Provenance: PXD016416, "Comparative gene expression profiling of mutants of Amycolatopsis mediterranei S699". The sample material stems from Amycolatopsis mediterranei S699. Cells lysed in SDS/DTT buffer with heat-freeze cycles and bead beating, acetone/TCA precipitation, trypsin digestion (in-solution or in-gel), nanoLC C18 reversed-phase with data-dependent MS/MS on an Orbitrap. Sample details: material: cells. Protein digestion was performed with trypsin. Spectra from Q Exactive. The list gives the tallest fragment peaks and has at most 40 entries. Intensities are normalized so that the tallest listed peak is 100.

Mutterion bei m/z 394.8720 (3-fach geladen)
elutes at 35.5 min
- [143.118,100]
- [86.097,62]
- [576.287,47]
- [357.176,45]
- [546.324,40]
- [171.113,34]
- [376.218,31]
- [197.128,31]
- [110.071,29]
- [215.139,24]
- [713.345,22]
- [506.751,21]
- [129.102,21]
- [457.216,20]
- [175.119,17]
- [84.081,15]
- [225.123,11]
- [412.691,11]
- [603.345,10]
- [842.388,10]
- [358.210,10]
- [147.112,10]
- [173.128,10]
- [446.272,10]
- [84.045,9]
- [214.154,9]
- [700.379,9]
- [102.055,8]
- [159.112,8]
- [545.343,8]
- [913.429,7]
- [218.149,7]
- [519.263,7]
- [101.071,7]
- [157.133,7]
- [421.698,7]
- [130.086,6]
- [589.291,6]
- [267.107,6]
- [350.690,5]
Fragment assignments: 84.045 [imm E-H2O], 102.055 [imm E], 110.071 [imm H], 143.118 [a2], 171.113 [b2], 175.119 [y1], 267.107 [EH internal], 357.176 [y6++], 412.691 [y7-H2O++], 421.698 [y7++], 457.216 [y8++], 506.751 [y9++], 519.263 [y4], 576.287 [y5], 713.345 [y6], 842.388 [y7], 913.429 [y8]
Sequences that fit:
- AVVAEHGGTWR - 0.99
Modified residues: none
Elemental formula: C52H79N17O15
Error: +0.0 ppm
Intensity explained: 53%
Cleavages seen: 7 of 10
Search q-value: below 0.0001
From protein: HAD family hydrolase (RAM_47595, A0A9R0UG05)
Organism: Amycolatopsis mediterranei